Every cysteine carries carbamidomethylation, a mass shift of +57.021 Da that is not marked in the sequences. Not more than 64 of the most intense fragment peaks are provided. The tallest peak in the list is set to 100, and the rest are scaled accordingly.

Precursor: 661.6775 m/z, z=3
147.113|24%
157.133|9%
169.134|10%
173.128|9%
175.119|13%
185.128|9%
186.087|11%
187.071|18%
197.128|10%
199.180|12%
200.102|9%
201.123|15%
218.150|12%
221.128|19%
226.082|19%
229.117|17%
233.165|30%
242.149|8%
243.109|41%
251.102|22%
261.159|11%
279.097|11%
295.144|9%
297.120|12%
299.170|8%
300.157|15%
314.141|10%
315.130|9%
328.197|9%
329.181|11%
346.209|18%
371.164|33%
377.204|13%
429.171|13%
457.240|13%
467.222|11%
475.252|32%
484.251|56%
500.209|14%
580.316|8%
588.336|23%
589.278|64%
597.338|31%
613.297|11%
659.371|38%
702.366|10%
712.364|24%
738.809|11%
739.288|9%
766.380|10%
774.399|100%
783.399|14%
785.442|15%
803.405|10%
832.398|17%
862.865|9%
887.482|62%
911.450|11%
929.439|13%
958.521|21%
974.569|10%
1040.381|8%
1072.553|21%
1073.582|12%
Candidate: NQQLIDAQNALDAIEQAK [confident]
PTMs: none; Mass error: +1.9 ppm; Bonds covered: 16 of 17; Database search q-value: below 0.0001; Protein: Ferredoxin thioredoxin reductase alpha chain domain-containing protein (Esi_0021_0098, D7FQX7); Position in protein: 178-195; Observed mass: 1982.011 Da; Order not fixed by the main ion series: N1-Q2
Fragment ions:
147.113 y1
157.133 AL-CO internal
185.128 AL internal
186.087 NA internal
187.071 DA internal
200.102 AQ internal
201.123 y2-NH3
218.150 y2
226.082 b2-NH3
229.117 ID internal
242.149 QL internal
243.109 b2
299.170 NAL internal
300.157 IDA internal
315.130 DAQ internal
328.197 y3-H2O
329.181 y3-NH3
346.209 y3
371.164 b3
429.171 DAQN internal
457.240 y4-H2O
467.222 b4-NH3
475.252 y4
484.251 b4
580.316 b5-NH3
588.336 y5
597.338 b5
659.371 y6
712.364 b6
766.380 b7-NH3
774.399 y7
783.399 b7
887.482 y8
911.450 b8
958.521 y9
1072.553 y10

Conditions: In terms of species, the sample is from Ectocarpus siliculosus. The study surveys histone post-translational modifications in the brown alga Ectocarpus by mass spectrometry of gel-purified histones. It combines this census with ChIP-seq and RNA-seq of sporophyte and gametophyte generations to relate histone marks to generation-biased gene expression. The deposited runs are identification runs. Enzymatic digestion was performed using trypsin. Spectra were acquired by HCD fragmentation; the instrument was Q Exactive HF-X.